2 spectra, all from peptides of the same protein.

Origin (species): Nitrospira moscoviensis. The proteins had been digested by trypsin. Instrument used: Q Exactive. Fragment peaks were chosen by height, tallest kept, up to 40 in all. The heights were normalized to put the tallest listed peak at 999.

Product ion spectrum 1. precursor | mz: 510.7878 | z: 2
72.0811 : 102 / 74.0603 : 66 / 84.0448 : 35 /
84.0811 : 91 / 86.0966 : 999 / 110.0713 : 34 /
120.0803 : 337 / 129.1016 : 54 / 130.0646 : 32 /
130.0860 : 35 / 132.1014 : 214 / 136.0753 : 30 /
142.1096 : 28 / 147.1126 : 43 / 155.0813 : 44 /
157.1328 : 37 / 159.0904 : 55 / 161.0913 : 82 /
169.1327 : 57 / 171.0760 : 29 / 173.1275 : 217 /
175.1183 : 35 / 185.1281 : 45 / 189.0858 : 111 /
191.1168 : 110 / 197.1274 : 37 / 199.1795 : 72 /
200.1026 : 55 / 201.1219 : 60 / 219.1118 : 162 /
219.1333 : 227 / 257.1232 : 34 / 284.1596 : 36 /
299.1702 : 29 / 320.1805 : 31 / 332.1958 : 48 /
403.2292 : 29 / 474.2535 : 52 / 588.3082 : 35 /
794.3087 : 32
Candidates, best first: {"FALAQGITSL": "secure, 99%"}
Fragment ions:
- 74.0603: imm(T)
- 84.0448: imm(Q-NH3)
- 86.0966: imm(L/I)
- 120.0803: imm(F)
- 132.1014: y1
- 157.1328: AL-CO internal
- 161.0913: TS-CO internal
- 171.0760: TS-H2O internal
- 185.1281: AL internal
- 189.0858: TS internal
- 191.1168: a2
- 200.1026: AQ internal
- 201.1219: y2-H2O
- 219.1118: b2
- 219.1333: y2
- 257.1232: AQG internal
- 299.1702: QGI internal
- 320.1805: y3
- 332.1958: b3
- 403.2292: b4
- 588.3082: b6

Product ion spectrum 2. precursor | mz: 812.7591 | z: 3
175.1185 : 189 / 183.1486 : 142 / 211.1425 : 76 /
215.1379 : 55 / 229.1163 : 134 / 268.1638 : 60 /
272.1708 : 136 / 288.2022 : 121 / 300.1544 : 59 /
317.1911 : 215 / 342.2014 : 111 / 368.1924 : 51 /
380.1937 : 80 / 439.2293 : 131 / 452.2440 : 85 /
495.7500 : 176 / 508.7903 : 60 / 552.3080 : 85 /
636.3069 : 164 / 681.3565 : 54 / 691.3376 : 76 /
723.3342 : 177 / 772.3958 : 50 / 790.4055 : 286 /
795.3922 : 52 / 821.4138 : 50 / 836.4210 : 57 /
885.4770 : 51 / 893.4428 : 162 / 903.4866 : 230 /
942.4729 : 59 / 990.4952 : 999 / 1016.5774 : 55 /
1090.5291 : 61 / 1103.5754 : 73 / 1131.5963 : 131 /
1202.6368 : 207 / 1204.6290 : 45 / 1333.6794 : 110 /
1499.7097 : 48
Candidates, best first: {"ELHPDVVLLDAMLPGLSGFDAAR": "probable, 90%"}
Fragment ions:
- 175.1185: y1
- 183.1486: LP-CO internal
- 211.1425: LP internal
- 215.1379: a2
- 229.1163: LD internal
- 268.1638: LPG internal
- 300.1544: LDA internal
- 317.1911: y3
- 342.2014: LLD internal
- 380.1937: b3
- 452.2440: b8^2
- 495.7500: y10^2
- 508.7903: b9^2
- 636.3069: y6
- 691.3376: b6
- 723.3342: y7
- 772.3958: b7-H2O
- 790.4055: b7
- 836.4210: y8
- 885.4770: b8-H2O
- 893.4428: y9
- 903.4866: b8
- 990.4952: y10
- 1016.5774: b9
- 1103.5754: y11
- 1131.5963: b10
- 1202.6368: b11
- 1333.6794: b12

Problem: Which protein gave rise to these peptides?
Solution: Response regulator, LuxR family (NITMOv2_2539, A0A0K2GED7).

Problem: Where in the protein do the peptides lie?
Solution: ELHPDVVLLDAMLPGLSGFDAAR (45-67), FALAQGITSL (204-213).

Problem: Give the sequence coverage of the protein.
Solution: 33 of 213 residues; coverage 15%.